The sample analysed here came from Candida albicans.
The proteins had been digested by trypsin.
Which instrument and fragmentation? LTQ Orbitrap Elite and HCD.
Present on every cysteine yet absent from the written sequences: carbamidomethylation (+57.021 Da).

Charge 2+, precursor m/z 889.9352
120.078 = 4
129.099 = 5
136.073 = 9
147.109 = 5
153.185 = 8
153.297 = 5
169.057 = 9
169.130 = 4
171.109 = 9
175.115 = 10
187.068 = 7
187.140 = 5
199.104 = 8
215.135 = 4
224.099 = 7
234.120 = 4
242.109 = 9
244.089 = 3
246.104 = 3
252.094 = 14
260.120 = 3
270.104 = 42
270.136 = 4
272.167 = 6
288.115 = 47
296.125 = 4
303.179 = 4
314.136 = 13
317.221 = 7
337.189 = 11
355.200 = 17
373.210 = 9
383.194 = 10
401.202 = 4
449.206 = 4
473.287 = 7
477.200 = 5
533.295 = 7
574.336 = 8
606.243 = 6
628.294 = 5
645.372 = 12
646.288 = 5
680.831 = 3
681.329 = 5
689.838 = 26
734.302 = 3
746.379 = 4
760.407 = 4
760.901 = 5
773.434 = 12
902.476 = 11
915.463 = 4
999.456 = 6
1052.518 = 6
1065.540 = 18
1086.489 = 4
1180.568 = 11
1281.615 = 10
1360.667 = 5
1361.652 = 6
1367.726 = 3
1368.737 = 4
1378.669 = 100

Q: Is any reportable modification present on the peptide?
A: No modification to report.

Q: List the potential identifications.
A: EGTIPTDYEQATGLQR
Certainty: very strong, 99%

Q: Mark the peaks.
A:
internal-PTD-H2O	296.125
y(2)	303.179
internal-PTD	314.136
a(4)	373.210
b(4)-H2O	383.194
b(4)	401.202
y(4)	473.287
internal-PTDY	477.200
y(5)	574.336
internal-PTDYE	606.243
y(6)	645.372
y(12)-H2O++	680.831
y(12)-NH3++	681.329
y(12)++	689.838
internal-PTDYEQ	734.302
y(13)++	746.379
y(7)	773.434
y(8)	902.476
y(9)	1065.540
y(10)	1180.568
y(11)	1281.615
y(12)-H2O	1360.667
y(12)-NH3	1361.652
y(12)	1378.669

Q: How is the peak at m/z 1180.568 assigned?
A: Ion y(10) is the peak at m/z 1180.568: the last 10 residues (DYEQATGLQR), charge 1+.